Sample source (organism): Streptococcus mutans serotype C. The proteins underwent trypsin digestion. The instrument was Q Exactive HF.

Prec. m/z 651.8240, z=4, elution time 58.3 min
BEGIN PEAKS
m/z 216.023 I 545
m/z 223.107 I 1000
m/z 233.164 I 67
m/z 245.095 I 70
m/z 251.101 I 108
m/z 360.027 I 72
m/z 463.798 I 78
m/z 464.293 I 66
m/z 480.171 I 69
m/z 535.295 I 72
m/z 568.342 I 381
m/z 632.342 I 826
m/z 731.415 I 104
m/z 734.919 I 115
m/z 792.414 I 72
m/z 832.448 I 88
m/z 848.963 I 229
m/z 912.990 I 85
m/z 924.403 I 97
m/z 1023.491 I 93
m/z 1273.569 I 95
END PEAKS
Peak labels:
| m/z | ion |
|---|---|
| 535.295 | y4 |
| 632.342 | y5 |
| 731.415 | y6 |
| 832.448 | y7 |
| 251.101 | b2 |
| 480.171 | b4 |
| 1273.569 | b12 |
| 568.342 | y5-CH4SO |
| 223.107 | a2 |
| 245.095 | int. PM[+15.9949] |
Candidates, best first:
- SYNDIAGHSTQVVQGNTTVPM[+15.9949]LQK (prob. 90%)
Precursor error: +0.7 ppm | Share of listed intensity explained: 65% | Cleavages seen: 7 of 23 | Protein: Amino acid ABC transporter substrate-binding protein (IGS65_008915, A0AAX1K2E1) | Protein positions: 130-153 | Organism: Streptococcus mutans | Measured neutral mass: 2603.267 Da